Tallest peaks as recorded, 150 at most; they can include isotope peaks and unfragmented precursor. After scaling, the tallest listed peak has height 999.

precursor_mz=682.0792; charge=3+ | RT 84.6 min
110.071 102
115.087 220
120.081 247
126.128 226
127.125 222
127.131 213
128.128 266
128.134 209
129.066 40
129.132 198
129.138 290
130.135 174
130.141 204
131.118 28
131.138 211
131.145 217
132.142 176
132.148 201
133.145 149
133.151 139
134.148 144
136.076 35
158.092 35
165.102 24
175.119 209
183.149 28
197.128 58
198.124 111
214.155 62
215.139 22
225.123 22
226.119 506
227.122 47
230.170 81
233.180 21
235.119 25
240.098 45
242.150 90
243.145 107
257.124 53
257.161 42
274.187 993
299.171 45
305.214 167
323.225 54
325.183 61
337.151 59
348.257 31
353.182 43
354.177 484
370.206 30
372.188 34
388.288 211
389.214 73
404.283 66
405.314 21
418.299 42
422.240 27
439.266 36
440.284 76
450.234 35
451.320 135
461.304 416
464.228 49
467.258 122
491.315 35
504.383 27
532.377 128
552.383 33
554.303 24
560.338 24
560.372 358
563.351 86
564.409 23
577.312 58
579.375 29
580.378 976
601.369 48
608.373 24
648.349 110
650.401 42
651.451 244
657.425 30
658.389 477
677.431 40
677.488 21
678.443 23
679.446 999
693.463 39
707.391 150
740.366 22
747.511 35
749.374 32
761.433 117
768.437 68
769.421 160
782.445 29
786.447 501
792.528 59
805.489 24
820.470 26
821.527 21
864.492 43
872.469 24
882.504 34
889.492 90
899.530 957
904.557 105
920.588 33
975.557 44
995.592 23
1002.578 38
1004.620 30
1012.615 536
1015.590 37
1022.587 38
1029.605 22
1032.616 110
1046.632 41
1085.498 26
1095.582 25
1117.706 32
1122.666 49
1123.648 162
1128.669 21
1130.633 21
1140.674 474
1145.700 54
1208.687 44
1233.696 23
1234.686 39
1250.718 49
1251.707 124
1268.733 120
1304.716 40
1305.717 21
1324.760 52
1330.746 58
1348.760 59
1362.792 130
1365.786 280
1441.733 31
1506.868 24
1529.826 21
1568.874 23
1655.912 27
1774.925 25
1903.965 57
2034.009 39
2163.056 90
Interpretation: FK[+304.2071]VPQQILQGLVDVR
Confidence: 99%
Mods: a TMTpro tag on K2
Molecular formula: C88[13C]7H159N23[15N]2O24
Calculated mass: 2043.2165 Da
Precursor mass error: -0.4 ppm
Backbone bonds with an ion: 12 of 14
Source protein: Monoacylglycerol lipase ABHD6 (Abhd6, Q5XI64)
Measured neutral mass: 2043.216 Da
Order not shown by the fragments: F1-K2, L11-V12
Peak assignments:
679.446,b3
274.187,y2
580.378,b2
899.530,y8
1012.615,y9
226.119,int PQ
786.447,y7
354.177,int PQQ
658.389,y6
1140.674,y10
129.138,tag reporter
1365.786,y12
128.128,tag reporter
120.081,F immonium
651.451,a3
126.128,tag reporter
127.125,tag reporter
131.145,tag reporter
127.131,tag reporter
131.138,tag reporter
128.134,tag reporter
175.119,y1
130.141,tag reporter
132.148,tag reporter
129.132,tag reporter
132.142,tag reporter
130.135,tag reporter
305.214,cleaved tag
1123.648,y10-NH3
769.421,y7-NH3
133.145,tag reporter
134.148,tag reporter
133.151,tag reporter
532.377,int K[+304.2071]V
1251.707,y11-NH3
467.258,int PQQI
1268.733,y11
198.124,int PQ-CO
1032.616,b6
904.557,b5
242.150,int QI
563.351,b2-NH3
389.214,y3
768.437,y7-H2O
214.155,int QI-CO
1348.760,y12-NH3
197.128,int VP
1145.700,b7
257.124,int QQ
1250.718,y11-H2O
1122.666,y10-H2O
601.369,y5
227.122,int PQ 13C
299.171,int LQG
257.161,y2-NH3
1015.590,b6-NH3
158.092,y1-NH3
882.504,y8-NH3
372.188,y3-NH3
552.383,a2
1117.706,a7
1004.620,a6
370.206,int QQI
504.383,int K[+304.2071]V-CO
995.592,y9-NH3
1128.669,b7-NH3

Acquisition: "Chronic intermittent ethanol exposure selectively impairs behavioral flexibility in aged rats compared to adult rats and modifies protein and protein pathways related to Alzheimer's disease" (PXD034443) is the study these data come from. The sample was obtained from Rattus norvegicus. Recorded for this sample: material: hippocampus; time: young adult (8 weeks old at start); tmt mix: ethanol gavage and water gavage rats; fraction: 18. Digestion of the proteins employed trypsin. The instrument was Q Exactive HF.